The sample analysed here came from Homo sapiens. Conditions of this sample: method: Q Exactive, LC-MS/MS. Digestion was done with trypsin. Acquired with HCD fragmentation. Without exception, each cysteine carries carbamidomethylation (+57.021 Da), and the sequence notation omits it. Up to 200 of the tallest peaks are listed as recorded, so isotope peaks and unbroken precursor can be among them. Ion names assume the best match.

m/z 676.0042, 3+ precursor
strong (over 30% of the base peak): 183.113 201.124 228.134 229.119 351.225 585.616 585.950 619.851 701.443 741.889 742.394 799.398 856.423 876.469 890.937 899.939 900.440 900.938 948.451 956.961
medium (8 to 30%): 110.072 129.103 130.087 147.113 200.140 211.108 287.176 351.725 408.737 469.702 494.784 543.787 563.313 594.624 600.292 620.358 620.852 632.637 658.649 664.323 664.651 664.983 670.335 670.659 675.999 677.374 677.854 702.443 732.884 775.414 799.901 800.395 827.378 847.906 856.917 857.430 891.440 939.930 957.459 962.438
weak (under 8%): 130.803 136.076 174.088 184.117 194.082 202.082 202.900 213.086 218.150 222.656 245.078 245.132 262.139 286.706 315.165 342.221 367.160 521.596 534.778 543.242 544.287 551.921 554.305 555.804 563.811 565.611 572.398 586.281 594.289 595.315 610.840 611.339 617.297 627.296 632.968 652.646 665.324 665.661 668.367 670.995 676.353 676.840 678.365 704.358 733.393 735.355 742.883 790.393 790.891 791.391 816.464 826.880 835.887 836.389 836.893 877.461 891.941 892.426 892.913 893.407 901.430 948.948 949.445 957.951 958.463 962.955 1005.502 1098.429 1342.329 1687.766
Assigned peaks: y1 +K = 147.113 | y4 +RRL = 572.398 | y4^2 = 286.706 | y5 +E = 701.443 | y5^2 = 351.225 | y6 +N(deam) = 816.464 | y6^2 = 408.737 | y8^2 +TA = 494.784 | y9^2 +H = 563.313 | y10^2 +I = 619.851 | y12^2 +ED = 741.889 | y13^2 +D = 799.398 | y14^2 +N = 856.423 | y15^2 +S = 899.939 | y15^3 = 600.292 | y16^2 +N = 956.961 | b2 +LN = 228.134 | b3 +S = 315.165 | y1-H2O = 129.103 | y1-NH3 = 130.087 | y5-H2O^2 = 342.221 | y9-H2O^2 = 554.305 | y10-H2O^2 = 610.840 | y11-H2O^2 = 668.367 | y12-H2O^2 = 732.884 | y13-H2O^2 = 790.393 | y14-NH3^2 = 847.906 | y15-H2O^2 = 890.937 | y16-NH3^2 = 948.451 | b2-NH3 = 211.108 | a2 = 200.140 | a3 = 287.176 | prec-NH3^3 = 670.335 | prec^3 = 675.999 | int(NS-CO) = 174.088 | int(DI-CO) = 201.124 | int(NS) = 202.082 | int(DI) = 229.119 | int(DE) = 245.078 | imm(H) = 110.072 | y5^2 13C = 351.725 | y9^2 13C = 563.811 | y10-H2O^2 13C = 611.339 | y10^2 13C = 620.358 | y5 13C = 702.443 | y12^2 13C = 742.394 | y13-H2O^2 13C = 790.891 | y13-H2O^2 13C2 = 791.391 | y13^2 13C = 799.901 | y14^2 13C = 856.917 | y15-H2O^2 13C = 891.440 | y15-H2O^2 13C2 = 891.941 | y15^2 13C = 900.440 | y15^2 13C2 = 900.938 | y16-NH3^2 13C = 948.948 | y16-NH3^2 13C2 = 949.445 | y16^2 13C = 957.459
Likeliest peptide: LNSNDEDIHTAN(deam)ERRLK [near certain, 99%]
PTMs: deamidation on N12
Molecular formula: C82H136N28O32
Monoisotopic mass: 2024.9875 Da
Precursor error: +1.6 ppm
Precursor neutral mass: 2024.991 Da